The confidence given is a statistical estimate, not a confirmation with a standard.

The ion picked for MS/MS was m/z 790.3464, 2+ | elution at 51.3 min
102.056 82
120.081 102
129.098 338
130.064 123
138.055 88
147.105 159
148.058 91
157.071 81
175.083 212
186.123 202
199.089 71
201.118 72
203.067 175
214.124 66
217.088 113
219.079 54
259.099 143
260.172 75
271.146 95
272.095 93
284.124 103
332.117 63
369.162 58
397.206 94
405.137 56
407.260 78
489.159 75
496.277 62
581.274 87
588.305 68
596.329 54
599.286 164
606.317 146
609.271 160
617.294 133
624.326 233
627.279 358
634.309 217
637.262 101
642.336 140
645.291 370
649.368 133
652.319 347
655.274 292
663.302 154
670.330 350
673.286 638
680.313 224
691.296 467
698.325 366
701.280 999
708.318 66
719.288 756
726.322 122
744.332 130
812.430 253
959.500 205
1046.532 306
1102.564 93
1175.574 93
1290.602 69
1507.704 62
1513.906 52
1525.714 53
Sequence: DSSDESFYNQFLK (prob. 90%)
Mods: none
Calculated mass: 1578.6838 Da
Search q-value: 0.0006
Measured neutral mass: 1578.678 Da
Ion assignments:
102.056  imm. E
120.081  imm. F
203.067  b2+
649.368  y5+
680.313  y11-H2O++
812.430  y6+
959.500  y7+
1046.532  y8+
1175.574  y9+
1290.602  y10+

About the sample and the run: Proteolytic enzyme: trypsin.